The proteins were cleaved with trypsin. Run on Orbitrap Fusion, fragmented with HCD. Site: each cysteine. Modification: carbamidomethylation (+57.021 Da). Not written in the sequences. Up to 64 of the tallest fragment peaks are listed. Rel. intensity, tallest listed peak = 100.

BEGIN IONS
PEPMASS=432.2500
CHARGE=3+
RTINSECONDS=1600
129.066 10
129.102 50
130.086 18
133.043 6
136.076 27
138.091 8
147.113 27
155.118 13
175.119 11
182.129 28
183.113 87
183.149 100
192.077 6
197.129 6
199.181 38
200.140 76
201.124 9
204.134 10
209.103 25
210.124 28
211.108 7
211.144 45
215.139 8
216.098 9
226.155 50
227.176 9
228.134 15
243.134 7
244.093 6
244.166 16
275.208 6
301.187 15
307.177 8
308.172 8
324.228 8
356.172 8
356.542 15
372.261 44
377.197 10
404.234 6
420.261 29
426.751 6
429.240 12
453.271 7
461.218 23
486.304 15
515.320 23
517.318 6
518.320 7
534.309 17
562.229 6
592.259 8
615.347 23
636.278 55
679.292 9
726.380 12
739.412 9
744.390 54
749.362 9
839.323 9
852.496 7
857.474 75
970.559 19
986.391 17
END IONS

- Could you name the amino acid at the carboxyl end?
  K (lysine).

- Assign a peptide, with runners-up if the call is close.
  QVPIIEENPKK (confidence 99%)

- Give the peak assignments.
  129.10 (y1-H2O), 130.09 (y1-NH3), 147.11 (y1), 200.14 (a2), 210.12 (b2-H2O), 211.11 (b2-NH3), 228.13 (b2), 275.21 (y2), 307.18 (b3-H2O), 324.23 (internal-PII), 356.54 (y9 3+), 372.26 (y3), 420.26 (b4-H2O), 429.24 (y7 2+), 453.27 (internal-PIIE), 486.30 (y4), 534.31 (y9 2+), 615.35 (y5), 726.38 (y6-H2O), 744.39 (y6), 857.47 (y7), 970.56 (y8)